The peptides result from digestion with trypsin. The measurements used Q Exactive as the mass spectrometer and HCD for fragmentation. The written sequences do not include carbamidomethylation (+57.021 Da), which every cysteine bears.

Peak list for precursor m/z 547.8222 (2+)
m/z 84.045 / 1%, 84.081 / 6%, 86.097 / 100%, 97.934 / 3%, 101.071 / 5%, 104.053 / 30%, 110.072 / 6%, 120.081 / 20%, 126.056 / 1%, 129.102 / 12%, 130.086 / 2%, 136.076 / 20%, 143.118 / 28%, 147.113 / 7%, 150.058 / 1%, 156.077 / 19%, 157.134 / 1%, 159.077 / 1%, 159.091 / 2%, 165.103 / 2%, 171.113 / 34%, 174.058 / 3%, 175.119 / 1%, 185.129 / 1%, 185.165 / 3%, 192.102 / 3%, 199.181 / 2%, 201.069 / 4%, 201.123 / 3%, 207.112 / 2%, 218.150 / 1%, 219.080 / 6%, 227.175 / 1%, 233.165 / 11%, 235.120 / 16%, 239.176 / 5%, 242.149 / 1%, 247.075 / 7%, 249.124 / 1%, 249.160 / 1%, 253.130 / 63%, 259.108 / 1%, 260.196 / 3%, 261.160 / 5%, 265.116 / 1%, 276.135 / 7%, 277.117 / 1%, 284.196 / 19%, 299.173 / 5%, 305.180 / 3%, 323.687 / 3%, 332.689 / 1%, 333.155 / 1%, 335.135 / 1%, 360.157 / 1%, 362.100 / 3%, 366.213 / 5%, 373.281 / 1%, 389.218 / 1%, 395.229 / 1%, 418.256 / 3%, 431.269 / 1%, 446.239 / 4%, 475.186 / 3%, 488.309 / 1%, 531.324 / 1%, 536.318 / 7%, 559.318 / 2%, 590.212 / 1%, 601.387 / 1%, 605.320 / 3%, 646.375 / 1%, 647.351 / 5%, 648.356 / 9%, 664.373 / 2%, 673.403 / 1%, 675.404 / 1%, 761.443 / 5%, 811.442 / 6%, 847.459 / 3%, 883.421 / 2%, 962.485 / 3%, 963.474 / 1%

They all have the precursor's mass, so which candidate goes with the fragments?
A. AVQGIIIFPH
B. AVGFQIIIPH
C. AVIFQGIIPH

Choice C, AVIFQGIIPH. Count of matched b and y ions: 4 for A, 4 for B and 11 for C.

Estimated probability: 99%
Peaks accounted for: y1+ = 156.077 | y2+ = 253.130 | y3+ = 366.213 | y5+ = 536.318 | y6+ = 664.373 | y6++ = 332.689 | y7+ = 811.442 | b2+ = 171.113 | b3+ = 284.196 | b4+ = 431.269 | b5+ = 559.318 | y2-H2O+ = 235.120 | y6-NH3+ = 647.351 | a2+ = 143.118 | a5+ = 531.324 | internal II-CO = 199.181 | internal II = 227.175 | internal IF-CO = 233.165 | internal IF = 261.160 | internal FQ = 276.135 | internal QGI = 299.173 | internal FQG = 333.155 | internal IFQ = 389.218 | internal IFQG = 446.239 | immonium Q-NH3 = 84.045 | immonium L/I = 86.097 | immonium Q = 101.071 | immonium H = 110.072 | immonium F = 120.081